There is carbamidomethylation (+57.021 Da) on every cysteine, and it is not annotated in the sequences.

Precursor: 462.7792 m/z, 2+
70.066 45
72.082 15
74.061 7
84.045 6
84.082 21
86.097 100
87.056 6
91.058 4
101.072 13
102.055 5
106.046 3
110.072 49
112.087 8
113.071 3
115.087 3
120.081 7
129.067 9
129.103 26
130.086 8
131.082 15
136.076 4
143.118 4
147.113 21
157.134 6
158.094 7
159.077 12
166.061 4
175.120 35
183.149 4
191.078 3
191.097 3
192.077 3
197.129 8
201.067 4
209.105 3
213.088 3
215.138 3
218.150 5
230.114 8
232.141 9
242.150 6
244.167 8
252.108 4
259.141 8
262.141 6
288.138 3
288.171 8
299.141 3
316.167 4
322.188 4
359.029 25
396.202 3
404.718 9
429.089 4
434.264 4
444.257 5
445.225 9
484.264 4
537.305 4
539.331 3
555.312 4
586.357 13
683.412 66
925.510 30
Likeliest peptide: GALPPKVDK 0.98
PTMs: none
Elemental formula: C42H73N11O12
Theoretical neutral mass: 923.5440 Da
Matched intensity: 48%
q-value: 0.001
Source protein: Transcriptional regulator (SRIMR7_19790, A0ABY3Z3Q5)
Species: Streptomyces rimosus
Measured neutral mass: 923.544 Da
Residues the ladder does not order: P5-V7
Fragment annotation: 70.066 (imm P) | 72.082 (imm V) | 84.082 (imm K-17) | 86.097 (imm L/I) | 101.072 (a2) | 129.067 (b2) | 129.103 (y1-18) | 130.086 (y1-17) | 147.113 (y1) | 242.150 (b3) | 262.141 (y2) | 434.264 (y8^2) | 537.305 (PPKVD internal) | 586.357 (y5) | 683.412 (y6)

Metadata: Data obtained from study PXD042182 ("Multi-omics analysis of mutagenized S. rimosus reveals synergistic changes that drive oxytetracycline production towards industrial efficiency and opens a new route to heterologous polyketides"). Sampled organism(s): Streptomyces rimosus subsp. rimosus. The sample: material: cells. Digestion enzyme: trypsin. Instrument used: Q Exactive HF. The peak lists were processed by MaxQuant, which moves fragments of known charge to their 1+ m/z.